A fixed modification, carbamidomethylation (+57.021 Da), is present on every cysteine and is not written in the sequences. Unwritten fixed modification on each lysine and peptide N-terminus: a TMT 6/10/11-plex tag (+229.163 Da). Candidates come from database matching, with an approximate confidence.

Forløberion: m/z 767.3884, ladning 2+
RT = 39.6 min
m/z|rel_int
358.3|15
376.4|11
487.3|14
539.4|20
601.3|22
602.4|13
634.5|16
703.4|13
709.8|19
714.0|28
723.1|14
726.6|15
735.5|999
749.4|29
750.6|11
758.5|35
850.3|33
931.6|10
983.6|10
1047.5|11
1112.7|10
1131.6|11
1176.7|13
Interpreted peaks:
m/z 376.4: y1
m/z 539.4: y2
m/z 735.5: b4
m/z 758.5: parent-H2O++
Possible peptides: {"QEM(+15.99)TMEYK": "50%", "QEMTM(+15.99)EYK": "50%"}
Source protein: Centrosomal protein of 63 kDa (CEP63, Q96MT8)
Position in protein: 90-97
Organism: Homo sapiens

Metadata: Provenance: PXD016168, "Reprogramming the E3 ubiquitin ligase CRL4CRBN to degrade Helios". Taxon: Homo sapiens. Experimental condition: run type: fraction series; strain: Jurkat; material: cells; health: T-cell acute lymphoblastic leukemia cell line; time: 4 hours; tmt channels: vehicle (DMSO) x3, ALV1 1 µM, ALV2 1 µM; fraction: 19. Cleavage enzyme: trypsin. Fragment spectra were generated by CID and measured on Orbitrap Fusion Lumos. Fragment m/z values are accurate only to about 0.5.